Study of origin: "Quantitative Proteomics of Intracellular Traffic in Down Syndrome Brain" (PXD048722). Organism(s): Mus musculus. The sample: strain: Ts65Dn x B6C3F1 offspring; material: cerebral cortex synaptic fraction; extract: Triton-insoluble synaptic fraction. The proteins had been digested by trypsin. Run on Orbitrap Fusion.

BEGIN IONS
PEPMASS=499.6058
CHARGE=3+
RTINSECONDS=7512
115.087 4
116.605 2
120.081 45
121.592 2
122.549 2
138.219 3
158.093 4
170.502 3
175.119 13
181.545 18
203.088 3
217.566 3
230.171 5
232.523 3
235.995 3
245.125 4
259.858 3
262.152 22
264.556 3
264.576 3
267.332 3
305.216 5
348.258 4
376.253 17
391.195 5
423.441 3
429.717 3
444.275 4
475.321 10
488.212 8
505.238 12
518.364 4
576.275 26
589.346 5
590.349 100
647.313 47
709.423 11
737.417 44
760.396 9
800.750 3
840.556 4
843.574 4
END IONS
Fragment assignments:
175.119 y1
262.152 y2
391.195 y3
505.238 y4
576.275 y5
647.313 y6
760.396 y7
376.253 b1
475.321 b2
590.349 b3
737.417 b4
158.093 y1-NH3
245.125 y2-NH3
488.212 y4-NH3
348.258 a1
709.423 a4
120.081 Imm-F
305.216 whole tag
Potential peptides:
#1 (tmtpro)-AVDFLAANESR | very strong
PTMs: a TMTpro tag on the N-terminus; Chemical formula: C59[13C]7H106N16[15N]2O21; Precursor error: +0.0 ppm; Intensity explained: 81%; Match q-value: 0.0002; Protein's organism: Mus musculus; Measured neutral mass: 1495.796 Da